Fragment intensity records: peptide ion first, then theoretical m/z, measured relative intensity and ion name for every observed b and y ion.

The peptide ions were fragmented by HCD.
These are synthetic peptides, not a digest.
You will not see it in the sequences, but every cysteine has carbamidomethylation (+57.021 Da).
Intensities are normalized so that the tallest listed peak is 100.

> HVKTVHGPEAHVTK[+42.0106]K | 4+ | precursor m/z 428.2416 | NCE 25
[147.1128,2] = y1
[237.1346,6] = b2
[259.1708,2] = y4++
[317.2183,2] = y2
[327.7003,4] = y5++
[351.7059,14] = b6++
[363.2189,16] = y6++
[380.2166,3] = b7++
[382.5403,11] = y10+++
[398.5440,13] = b11+++
[418.2660,12] = y3
[428.7430,100] = b8++
[431.5668,3] = b12+++
[466.2773,3] = b4
[476.2665,6] = y8++
[491.9439,7] = y13+++
[493.2643,13] = b9++
[504.7773,22] = y9++
[517.3344,13] = y4
[524.9667,8] = y14+++
[528.7829,12] = b10++
[565.3456,3] = b5
[573.3067,6] = y10++
[597.3123,8] = b11++
[654.3933,1] = y5
[673.3647,3] = y12++

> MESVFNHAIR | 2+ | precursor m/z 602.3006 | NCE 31
[175.1190,20] = y1
[261.0904,55] = b2
[288.2030,8] = y2
[305.6746,2] = y5++
[348.1224,32] = b3
[359.2401,14] = y3
[379.2088,15] = y6++
[428.7430,9] = y7++
[447.1908,3] = b4
[472.2591,42] = y8++
[496.2990,23] = y4
[536.7803,17] = y9++
[610.3420,39] = y5
[757.4104,96] = y6
[845.3610,3] = b7
[856.4788,26] = y7
[916.3982,4] = b8
[943.5108,100] = y8
[1029.4822,2] = b9
[1072.5535,25] = y9

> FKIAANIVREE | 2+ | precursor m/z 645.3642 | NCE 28
[276.1707,23] = b2
[389.2547,11] = b3
[433.2041,3] = y3
[460.2918,3] = b4
[507.3164,2] = b9++
[531.3289,2] = b5
[532.2725,4] = y4
[571.8376,8] = b10++
[645.3566,100] = y5
[759.3995,7] = y6
[830.4366,11] = y7
[901.4738,24] = y8
[1014.5579,30] = y9